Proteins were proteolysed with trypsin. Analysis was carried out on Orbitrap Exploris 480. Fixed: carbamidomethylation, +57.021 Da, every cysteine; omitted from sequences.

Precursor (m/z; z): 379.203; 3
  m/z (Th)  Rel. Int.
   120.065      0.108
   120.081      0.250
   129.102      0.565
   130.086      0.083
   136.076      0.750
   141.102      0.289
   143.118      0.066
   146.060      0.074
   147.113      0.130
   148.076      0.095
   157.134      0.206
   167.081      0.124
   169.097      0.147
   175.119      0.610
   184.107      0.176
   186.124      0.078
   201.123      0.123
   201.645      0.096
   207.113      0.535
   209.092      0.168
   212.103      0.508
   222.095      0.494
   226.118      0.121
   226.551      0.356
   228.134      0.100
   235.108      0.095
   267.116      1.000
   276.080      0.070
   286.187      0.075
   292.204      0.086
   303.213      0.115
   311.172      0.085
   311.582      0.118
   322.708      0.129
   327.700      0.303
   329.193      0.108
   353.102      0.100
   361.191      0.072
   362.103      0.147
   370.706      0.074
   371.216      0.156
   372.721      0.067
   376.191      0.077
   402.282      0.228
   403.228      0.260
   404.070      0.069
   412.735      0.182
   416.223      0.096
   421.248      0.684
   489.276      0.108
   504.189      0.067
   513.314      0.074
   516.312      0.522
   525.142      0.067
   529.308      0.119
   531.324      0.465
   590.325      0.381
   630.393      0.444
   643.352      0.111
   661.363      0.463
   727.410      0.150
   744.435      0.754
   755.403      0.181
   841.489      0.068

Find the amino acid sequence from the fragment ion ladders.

With m/z 379.203 and charge 3+, the precursor has a neutral mass of 1134.587 Da.

y series | from C-terminus | start H2O + H+ (19.018):
y1 175.119: +156.101 = R
y2 303.213: +128.094 = K
y3 402.282: +99.069 = V
y4 531.324: +129.042 = E
y5 630.393: +99.069 = V
y6 744.435: +114.042 = N
y7 841.489: +97.054 = P
Intact peptide (MH+) less the final y ion: 294.11 = a gap, perhaps F + M(+15.99), or M + Y

These steps get as far as [gap 294.11]PNVEVKR, leaving the gaps open.

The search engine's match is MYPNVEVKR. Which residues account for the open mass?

MY weighs 294.104, for the gap of 294.11.
The whole peptide comes to 1134.586 Da, against 1134.587 measured.

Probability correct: 0.99
Labelled peaks: 267.116 -> a2; 744.435 -> y6; 136.076 -> Imm-Y; 421.248 -> y7++; 175.119 -> y1; 531.324 -> y4; 630.393 -> y5; 402.282 -> y3; 412.735 -> y7-NH3++; 727.410 -> y6-NH3; 303.213 -> y2; 201.645 -> y3++; 311.172 -> internal PNV; 286.187 -> y2-NH3; 513.314 -> y4-H2O; 841.489 -> y7; 372.721 -> y6++
Probably mixed in: LNLSPGR (2+), giving 228.134 -> b2; 329.193 -> y3; 416.223 -> y4; 529.308 -> y5; 643.352 -> y6